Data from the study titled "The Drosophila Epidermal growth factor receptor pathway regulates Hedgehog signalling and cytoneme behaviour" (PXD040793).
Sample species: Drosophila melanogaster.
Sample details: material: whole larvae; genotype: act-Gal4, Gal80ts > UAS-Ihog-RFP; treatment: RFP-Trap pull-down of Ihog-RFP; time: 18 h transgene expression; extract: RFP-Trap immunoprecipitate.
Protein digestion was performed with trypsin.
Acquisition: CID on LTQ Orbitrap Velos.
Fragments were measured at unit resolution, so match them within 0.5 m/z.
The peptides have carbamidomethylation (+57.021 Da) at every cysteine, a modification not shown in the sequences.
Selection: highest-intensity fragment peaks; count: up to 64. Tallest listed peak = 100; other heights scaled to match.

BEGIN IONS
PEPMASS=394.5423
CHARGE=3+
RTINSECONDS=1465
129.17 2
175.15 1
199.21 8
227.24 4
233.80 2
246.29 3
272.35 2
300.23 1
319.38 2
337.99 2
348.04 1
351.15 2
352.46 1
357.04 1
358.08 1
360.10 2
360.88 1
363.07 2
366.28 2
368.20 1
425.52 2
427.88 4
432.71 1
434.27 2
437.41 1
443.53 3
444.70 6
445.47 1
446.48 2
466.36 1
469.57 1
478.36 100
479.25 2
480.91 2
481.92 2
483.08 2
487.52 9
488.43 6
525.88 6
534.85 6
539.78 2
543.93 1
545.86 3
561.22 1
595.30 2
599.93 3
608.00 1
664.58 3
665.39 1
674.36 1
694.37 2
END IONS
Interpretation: LITCVEGHPR
Confidence: confident
Close rivals: n/a
Modified residues: only the fixed ones
Chemical formula: C50H84N16O15S
Calculated mass: 1180.6023 Da
Precursor mass error: +2.4 ppm
Matched intensity: 59%
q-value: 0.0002
Protein: LD20793p (PeriA, O17452)
Organism: Drosophila melanogaster
Precursor neutral mass: 1180.605 Da
Identified fragments: a2 or y5+++ (199.21), b2 (227.24), y2 (272.35), y7++ (427.88), y8++ (478.36), y9-H2O++ (525.88), y9++ (534.85)